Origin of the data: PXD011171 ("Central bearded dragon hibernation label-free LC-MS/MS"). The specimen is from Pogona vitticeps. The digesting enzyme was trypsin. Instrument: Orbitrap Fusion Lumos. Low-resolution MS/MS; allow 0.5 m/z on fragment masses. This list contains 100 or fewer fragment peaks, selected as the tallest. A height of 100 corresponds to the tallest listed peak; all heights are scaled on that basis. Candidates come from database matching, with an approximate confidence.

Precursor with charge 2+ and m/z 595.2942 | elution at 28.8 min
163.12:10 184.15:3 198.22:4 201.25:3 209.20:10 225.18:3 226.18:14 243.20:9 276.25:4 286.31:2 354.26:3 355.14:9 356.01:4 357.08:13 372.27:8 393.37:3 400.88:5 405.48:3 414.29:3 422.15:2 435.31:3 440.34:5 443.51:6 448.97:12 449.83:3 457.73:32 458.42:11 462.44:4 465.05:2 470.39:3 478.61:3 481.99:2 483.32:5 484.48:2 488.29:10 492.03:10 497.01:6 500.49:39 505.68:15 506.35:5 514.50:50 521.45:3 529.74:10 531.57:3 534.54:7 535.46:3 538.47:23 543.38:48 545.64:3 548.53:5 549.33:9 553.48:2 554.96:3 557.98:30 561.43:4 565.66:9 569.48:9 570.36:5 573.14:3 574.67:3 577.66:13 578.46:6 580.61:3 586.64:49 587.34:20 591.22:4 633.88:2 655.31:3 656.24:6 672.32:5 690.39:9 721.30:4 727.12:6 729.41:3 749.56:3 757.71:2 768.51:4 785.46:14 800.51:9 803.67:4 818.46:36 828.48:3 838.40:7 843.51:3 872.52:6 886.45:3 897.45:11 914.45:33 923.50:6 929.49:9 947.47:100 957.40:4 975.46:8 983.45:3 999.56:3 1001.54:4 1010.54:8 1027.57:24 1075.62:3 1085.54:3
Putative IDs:
  NKEQREEISG: confident
Modified residues: none; Formula: C47H80N16O20; Precursor error: +0.3 ppm; Share of listed intensity explained: 57%; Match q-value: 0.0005; From protein: Stathmin (STMN3, A0A6J0VBT3); Neutral mass: 1188.574 Da
Peak assignments:
947.47: y8
514.50: b8 2+
586.64: p-H2O 2+
500.49: b4
818.46: y7
914.45: b7
457.73: b7 2+
557.98: b9 2+
1027.57: b8
538.47: y9 2+
785.46: b6
226.18: b2-NH3
897.45: b7-NH3
163.12: y2
929.49: y8-H2O
355.14: b3-NH3
243.20: b2
690.39: y6
800.51: y7-H2O
372.27: b3
1010.54: b8-NH3
483.32: b4-NH3
276.25: y3
768.51: b6-NH3
999.56: a8
886.45: a7
225.18: b2-H2O
354.26: b3-H2O
1075.62: y9